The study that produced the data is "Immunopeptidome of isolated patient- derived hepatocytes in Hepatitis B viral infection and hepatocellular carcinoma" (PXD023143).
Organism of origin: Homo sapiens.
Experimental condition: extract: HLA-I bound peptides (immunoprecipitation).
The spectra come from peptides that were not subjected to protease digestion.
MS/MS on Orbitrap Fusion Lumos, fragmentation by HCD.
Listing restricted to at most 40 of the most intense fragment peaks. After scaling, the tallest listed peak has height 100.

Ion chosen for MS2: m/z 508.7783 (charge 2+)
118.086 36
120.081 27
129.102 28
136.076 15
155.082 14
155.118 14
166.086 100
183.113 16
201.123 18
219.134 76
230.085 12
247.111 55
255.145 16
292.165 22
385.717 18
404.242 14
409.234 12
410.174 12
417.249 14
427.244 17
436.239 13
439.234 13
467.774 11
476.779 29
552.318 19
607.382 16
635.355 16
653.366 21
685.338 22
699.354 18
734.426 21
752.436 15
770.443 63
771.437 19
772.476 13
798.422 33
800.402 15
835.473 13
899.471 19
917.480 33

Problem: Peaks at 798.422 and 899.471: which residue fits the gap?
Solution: Delta = 101.049; match: threonine (T) (residue mass 101.048).

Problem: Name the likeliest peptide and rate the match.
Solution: VM[Oxidation]YKFLTV
Match confidence: firm, 99%
Other contenders: none

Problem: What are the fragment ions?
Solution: y1 118.086 | imm(F) 120.081 | imm(Y) 136.076 | b2-CH4SO 183.113 | y2-H2O 201.123 | y2 219.134 | b2 247.111 | YK internal 292.165 | b3 410.174 | YKF internal 439.234 | p-CH4SO++ 476.779 | YKFL internal 552.318 | y5 607.382 | b5 685.338 | b6-CH4SO 734.426 | y6-H2O 752.436 | y6 770.443 | b6 798.422 | b7-CH4SO 835.473 | b7 899.471 | y7 917.480